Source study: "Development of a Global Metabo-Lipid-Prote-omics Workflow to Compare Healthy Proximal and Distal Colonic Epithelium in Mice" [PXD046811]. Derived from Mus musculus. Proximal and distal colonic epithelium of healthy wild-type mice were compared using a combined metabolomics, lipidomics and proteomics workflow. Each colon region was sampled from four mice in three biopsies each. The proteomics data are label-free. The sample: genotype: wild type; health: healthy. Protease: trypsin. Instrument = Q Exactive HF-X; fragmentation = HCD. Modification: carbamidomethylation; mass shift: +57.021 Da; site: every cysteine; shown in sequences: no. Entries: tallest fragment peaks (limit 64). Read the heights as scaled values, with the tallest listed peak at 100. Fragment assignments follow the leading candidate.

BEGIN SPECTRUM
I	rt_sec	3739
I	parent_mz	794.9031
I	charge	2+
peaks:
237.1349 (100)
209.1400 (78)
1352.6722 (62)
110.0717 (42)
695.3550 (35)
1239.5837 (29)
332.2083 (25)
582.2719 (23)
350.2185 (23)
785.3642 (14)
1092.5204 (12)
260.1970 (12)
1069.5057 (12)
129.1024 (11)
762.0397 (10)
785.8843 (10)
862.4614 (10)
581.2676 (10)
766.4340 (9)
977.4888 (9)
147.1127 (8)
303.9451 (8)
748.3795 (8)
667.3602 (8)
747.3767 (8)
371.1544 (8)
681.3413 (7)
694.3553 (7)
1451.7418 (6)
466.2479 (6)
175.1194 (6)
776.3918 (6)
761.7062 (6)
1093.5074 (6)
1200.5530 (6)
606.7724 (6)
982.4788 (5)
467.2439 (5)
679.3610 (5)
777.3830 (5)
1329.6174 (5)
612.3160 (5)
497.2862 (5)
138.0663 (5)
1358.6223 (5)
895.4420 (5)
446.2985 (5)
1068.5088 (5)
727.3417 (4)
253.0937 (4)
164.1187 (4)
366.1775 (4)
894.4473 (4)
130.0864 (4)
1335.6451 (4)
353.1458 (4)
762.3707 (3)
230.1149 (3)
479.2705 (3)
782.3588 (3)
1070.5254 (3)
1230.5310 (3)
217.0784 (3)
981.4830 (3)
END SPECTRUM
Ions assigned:
- immonium H, 110.0717
- y1-18, 129.1024
- y1-17, 130.0864
- y1, 147.1127
- a2, 209.1400
- b2, 237.1349
- y2, 260.1970
- b3-18, 332.2083
- b3, 350.2185
- y4, 446.2985
- b4-18, 479.2705
- b4, 497.2862
- b11-18^2, 606.7724
- b5, 612.3160
- b6, 727.3417
- y8, 862.4614
- y9, 977.4888
- y10, 1092.5204
- b11, 1230.5310
- y11, 1239.5837
- b12, 1329.6174
- y12-17, 1335.6451
- y12, 1352.6722
- y13, 1451.7418
Putative peptide: HVIFDDSSNQSVLK
Posterior probability: 99%
Error: +1.5 ppm | Matched intensity: 62% | Backbone bonds with an ion: 10 of 13 | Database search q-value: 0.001 | From protein: Carbonic anhydrase 1 (Ca1, P13634) | Termini: one end was not made by the enzyme | Order taken from the database: S7-Q10